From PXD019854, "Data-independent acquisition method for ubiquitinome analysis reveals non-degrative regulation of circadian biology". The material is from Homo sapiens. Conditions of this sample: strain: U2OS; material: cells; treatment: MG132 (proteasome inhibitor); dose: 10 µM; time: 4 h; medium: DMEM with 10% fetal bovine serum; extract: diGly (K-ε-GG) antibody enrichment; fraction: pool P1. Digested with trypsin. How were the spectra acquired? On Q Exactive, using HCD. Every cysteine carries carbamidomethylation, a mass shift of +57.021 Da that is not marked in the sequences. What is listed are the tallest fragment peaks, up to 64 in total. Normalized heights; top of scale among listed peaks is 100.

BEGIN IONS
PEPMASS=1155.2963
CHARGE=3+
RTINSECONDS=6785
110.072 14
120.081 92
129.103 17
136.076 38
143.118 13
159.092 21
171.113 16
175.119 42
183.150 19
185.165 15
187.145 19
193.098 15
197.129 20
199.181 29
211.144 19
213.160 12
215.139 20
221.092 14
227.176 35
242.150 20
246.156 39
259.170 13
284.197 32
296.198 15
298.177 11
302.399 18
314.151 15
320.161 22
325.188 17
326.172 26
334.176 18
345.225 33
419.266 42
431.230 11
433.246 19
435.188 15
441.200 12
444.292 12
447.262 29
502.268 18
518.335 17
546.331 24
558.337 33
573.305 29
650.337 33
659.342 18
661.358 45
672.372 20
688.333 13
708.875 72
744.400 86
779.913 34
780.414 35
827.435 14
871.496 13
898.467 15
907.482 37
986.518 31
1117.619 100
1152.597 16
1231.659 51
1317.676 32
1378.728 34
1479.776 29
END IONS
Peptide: LLGYVDPLDPSFVAAVITITFNPLYWNVVAR
ID confidence: 99%
Mods: none
Calculated mass: 3462.8591 Da
Matched intensity: 74%
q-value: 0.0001
Source protein: Phosphatidylethanolamine N-methyltransferase (PEMT, Q9UBM1)
Position in protein: 4-34
Organism: Homo sapiens
Residues the ladder does not order: P7-L8, P10-F12, V13-I19, P23-L24, Y25-W26
Fragment ions: 1117.619 y(9); 120.081 imm. F; 1231.659 y(10); 661.358 b(6); 419.266 a(4); 175.119 y(1); 246.156 y(2); 136.076 imm. Y; 907.482 y(7); 227.176 b(2); 1378.728 y(11); 558.337 y(5); 345.225 y(3); 284.197 b(3); 1317.676 b(12); 986.518 b(9); 573.305 PSFVAA internal; 447.262 b(4); 1479.776 y(12); 199.181 a(2); 326.172 DPL internal; 546.331 b(5); 320.161 GYV internal; 159.092 imm. W; 197.129 IT-H2O internal; 215.139 IT internal; 242.150 VAA internal; 433.246 LGYV internal; 183.150 PL-CO internal; 211.144 PL internal; 187.145 IT-CO internal; 334.176 LGY internal; 502.268 y(8)-NH3++; 325.188 NPL internal; 518.335 a(5); 1152.597 b(11)-H2O; 171.113 LG internal; 185.165 VI-CO internal; 193.098 GY-CO internal; 435.188 GYVD internal; 221.092 GY internal; 871.496 b(8); 143.118 LG-CO internal; 444.292 y(4); 441.200 DPLD internal; 213.160 VI internal; 431.230 PSFV internal